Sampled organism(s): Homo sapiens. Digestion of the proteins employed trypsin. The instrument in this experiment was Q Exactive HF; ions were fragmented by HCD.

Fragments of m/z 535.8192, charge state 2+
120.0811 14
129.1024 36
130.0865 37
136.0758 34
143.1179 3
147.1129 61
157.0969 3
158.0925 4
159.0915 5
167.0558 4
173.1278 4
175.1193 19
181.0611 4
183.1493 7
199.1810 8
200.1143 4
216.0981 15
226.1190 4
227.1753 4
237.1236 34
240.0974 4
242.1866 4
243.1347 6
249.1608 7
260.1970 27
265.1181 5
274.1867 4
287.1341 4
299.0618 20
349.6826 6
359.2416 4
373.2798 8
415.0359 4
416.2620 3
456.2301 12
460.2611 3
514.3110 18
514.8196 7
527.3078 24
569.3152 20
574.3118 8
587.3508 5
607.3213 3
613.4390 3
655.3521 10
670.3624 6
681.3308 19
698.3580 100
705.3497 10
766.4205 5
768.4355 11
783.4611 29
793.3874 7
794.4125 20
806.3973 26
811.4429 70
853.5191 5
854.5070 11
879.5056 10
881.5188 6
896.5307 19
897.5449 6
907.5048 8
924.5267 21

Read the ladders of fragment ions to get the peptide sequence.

A precursor at m/z 535.8192 with charge 2+ means a neutral mass of 1069.624 Da.

y ladder, read from the C-terminal end, beginning with water plus a proton (19.018):
y1 147.1129: +128.0951 = K
y2 260.1970: +113.0841 = L/I
y3 373.2798: +113.0828 = L/I
From the last y ion to the whole peptide (MH+): 697.35 = residues not identified by this step

The b-ion series, read from the N-terminus, with a start of 1.007 (one proton):
b? 200.1143: +199.1070 = possibly A + Q (order not shown)
b? 456.2301: +256.1158 = maybe Q + Q
b? 569.3152: +113.0851 = L/I
b? 698.3580: +129.0428 = E
b? 811.4429: +113.0849 = L/I
b? 924.5267: +113.0838 = L/I
Taking water and the last b ion from MH+ leaves 128.09 = K

Result: <gap 199.1070><gap 256.1158>LELLK, incomplete where a mass is shown. L is written for L/I.

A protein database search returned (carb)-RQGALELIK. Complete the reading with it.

(carb)-R accounts for the 199.1070 gap (calc. 199.107).
QGA accounts for the 256.1158 gap (calc. 256.117).
The peptide's calculated mass is 1069.624 Da.

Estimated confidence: 0.85
Assigned peaks:
ion	m/z
y_1-H2O	129.1024
y_1-NH3	130.0865
y_1	147.1129
int(LI-CO)	199.1810
b_1	200.1143
int(LI)	227.1753
y_2-H2O	242.1866
int(LE)	243.1347
y_2	260.1970
b_6^2+	349.6826
y_3	373.2798
b_4	456.2301
precursor-NH3^2+	527.3078
b_5	569.3152
a_6	670.3624
b_6-NH3	681.3308
b_6	698.3580
b_7-NH3	794.4125
b_7	811.4429
y_8-H2O	853.5191
a_8	896.5307
b_8-NH3	907.5048
b_8	924.5267